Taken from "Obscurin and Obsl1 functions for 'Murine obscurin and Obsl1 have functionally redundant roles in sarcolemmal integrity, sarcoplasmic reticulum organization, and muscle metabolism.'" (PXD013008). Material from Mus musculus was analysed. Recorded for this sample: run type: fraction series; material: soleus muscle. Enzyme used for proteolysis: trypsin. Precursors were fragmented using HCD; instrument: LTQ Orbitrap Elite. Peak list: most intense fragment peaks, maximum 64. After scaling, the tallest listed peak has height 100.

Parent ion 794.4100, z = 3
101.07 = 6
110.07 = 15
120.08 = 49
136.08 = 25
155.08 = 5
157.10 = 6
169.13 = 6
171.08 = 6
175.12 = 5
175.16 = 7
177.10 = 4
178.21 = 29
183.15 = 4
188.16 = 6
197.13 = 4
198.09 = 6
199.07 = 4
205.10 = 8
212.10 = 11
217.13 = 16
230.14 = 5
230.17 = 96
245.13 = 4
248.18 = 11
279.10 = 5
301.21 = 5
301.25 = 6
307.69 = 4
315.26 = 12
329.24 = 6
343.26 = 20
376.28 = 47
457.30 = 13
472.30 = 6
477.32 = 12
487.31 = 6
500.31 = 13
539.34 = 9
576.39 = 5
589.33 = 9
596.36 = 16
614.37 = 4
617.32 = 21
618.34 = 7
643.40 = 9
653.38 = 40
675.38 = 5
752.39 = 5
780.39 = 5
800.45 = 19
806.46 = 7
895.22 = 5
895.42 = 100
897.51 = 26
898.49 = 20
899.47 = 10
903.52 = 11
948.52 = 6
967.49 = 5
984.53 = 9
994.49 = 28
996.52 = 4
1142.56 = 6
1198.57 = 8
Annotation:
y1	376.28
y2	539.34
y3	596.36
y4	653.38
y5	800.45
y6	897.51
y7	984.53
b1	343.26
b2	457.30
b3	617.32
b4	780.39
b5	895.42
b6	994.49
b8	1198.57
a1	315.26
a3	589.33
FG-CO internal	177.10
FG internal	205.10
PF-CO internal	217.13
PF internal	245.13
YD internal	279.10
immonium Q	101.07
immonium F	120.08
immonium Y	136.08
tag ion	230.17
Sequence: (tmt)-INC(cam)YDVFGAQSPFGGYK(tmt)
Reliability: fairly confident, 90%
Alternatives: none
Mods: a TMT 6/10/11-plex tag on the N-terminus, carbamidomethylation on C3 and a TMT 6/10/11-plex tag on K17
Matched intensity: 67%
Bonds covered: 14 of 16
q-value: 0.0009
Source protein: Aldehyde dehydrogenase, mitochondrial (Aldh2, P47738)
Residues the ladder does not order: F7-G8, A9-Q10